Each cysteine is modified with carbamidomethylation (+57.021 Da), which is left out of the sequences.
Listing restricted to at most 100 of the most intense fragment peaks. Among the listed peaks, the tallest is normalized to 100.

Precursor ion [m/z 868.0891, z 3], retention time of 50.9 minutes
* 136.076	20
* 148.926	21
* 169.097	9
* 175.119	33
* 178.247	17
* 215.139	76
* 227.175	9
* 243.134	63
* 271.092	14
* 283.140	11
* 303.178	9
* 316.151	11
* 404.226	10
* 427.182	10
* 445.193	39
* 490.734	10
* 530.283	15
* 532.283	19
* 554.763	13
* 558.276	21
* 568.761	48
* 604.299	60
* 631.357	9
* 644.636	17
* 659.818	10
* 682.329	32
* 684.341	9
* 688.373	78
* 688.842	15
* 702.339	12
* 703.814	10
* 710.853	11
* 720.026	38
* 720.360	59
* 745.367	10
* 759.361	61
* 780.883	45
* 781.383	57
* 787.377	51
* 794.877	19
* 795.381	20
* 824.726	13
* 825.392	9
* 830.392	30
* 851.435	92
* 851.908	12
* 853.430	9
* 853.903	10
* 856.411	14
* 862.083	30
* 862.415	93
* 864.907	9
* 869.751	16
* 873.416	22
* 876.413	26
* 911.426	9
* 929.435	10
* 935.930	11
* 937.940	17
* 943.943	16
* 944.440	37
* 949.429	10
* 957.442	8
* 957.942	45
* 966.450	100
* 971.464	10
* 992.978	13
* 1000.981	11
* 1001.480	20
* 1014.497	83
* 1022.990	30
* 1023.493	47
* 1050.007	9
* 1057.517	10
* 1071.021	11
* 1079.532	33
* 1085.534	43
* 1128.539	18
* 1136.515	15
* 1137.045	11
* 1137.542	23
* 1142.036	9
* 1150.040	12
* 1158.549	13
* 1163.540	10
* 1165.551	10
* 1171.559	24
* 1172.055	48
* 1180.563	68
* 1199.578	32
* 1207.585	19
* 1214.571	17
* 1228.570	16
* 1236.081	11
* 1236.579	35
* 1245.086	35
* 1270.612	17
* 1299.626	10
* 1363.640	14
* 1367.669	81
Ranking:
  IESDLLGELQVPANAYYGVQTQR, carrying a potassium ion in place of a proton (+37.956 Da) at an undetermined site: strong, 90%
Measured neutral mass: 2601.245 Da
Ions assigned: 136.08 is imm(Y), 169.10 is int(PA), 175.12 is y1, 215.14 is a2, 227.18 is int(LL), 243.13 is b2, 283.14 is int(PAN), 303.18 is y2, 316.15 is int(SDL), 404.23 is y3, 427.18 is b4-H2O, 445.19 is b4, 530.28 is a5, 532.28 is y4, 558.28 is b5, 631.36 is y5, 684.34 is y12++, 688.37 is y6, 787.38 is y21+++, 830.39 is y22+++, 851.44 is y7, 862.08 is prec-H2O+++, 862.42 is prec-NH3+++, 929.44 is y16-NH3++, 937.94 is y16++, 957.44 is y17-H2O++, 957.94 is y17-NH3++, 966.45 is y17++, 1014.50 is y8, 1022.99 is y18++, 1023.49 is y18++ 13C, 1071.02 is y19-NH3++, 1079.53 is y19++, 1085.53 is y9, 1128.54 is y20-NH3++, 1136.52 is b10, 1137.05 is y20++, 1137.54 is y20++ 13C, 1171.56 is y21-H2O++, 1172.06 is y21-NH3++, 1180.56 is y21++, 1199.58 is y10, 1236.08 is y22-H2O++, 1236.58 is y22-NH3++, 1245.09 is y22++, 1270.61 is y11, 1367.67 is y12

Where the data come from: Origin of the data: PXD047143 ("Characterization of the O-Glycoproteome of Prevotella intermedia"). Derived from Prevotella intermedia ATCC 25611 = DSM 20706. The sample: strain: ATCC 25611. Enzymatic digestion was performed using trypsin. The instrument used was Orbitrap Fusion Lumos.